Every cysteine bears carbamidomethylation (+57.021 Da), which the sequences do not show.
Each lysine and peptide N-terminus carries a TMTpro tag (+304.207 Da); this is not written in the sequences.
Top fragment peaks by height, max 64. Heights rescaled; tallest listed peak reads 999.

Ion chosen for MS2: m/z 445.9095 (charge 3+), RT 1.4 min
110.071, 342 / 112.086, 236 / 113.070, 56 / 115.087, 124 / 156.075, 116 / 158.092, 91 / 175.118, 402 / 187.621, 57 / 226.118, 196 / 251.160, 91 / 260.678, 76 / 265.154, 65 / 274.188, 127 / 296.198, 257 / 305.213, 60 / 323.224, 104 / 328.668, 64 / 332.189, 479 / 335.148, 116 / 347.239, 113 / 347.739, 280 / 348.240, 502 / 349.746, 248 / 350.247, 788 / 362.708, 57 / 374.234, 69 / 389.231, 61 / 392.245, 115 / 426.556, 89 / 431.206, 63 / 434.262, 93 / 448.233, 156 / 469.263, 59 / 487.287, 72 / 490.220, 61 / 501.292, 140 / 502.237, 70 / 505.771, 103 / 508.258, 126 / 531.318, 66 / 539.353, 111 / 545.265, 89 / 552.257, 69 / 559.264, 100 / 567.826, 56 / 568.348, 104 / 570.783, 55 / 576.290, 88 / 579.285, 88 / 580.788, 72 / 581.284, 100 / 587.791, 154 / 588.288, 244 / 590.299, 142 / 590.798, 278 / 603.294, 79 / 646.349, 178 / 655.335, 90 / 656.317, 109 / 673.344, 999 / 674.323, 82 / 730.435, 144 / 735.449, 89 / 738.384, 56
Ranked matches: {"SRDPQLCR": "99%"}
Modified residues: only the fixed ones; Formula: C48[13C]7H95N17[15N]2O17S; Precursor mass error: +1.3 ppm; Share of listed intensity explained: 34%; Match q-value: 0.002; Source protein: Nuclear protein localization protein 4 homolog (NPLOC4, Q8TAT6); Protein positions: 124-131; Taxon: Homo sapiens; Observed mass: 1334.707 Da
Ion assignments: 175.12 [y1], 335.15 [y2], 448.23 [y3], 576.29 [y4], 673.34 [y5], 392.25 [b1], 332.19 [b3(2+)], 501.29 [b6(2+)], 158.09 [y1-NH3], 431.21 [y3-NH3], 559.26 [y4-NH3], 656.32 [y5-NH3], 531.32 [b2-NH3], 646.35 [b3-NH3], 112.09 [imm. R-NH3], 305.21 [whole tag]

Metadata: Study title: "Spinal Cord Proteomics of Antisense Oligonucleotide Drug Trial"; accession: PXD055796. Species: Homo sapiens. Sample conditions: run type: fraction series; material: spinal cord tissue; extract: high-pH reversed-phase peptide fraction; fraction: 54. Proteolysis: trypsin. Fragmentation by HCD; spectra measured on Orbitrap Astral.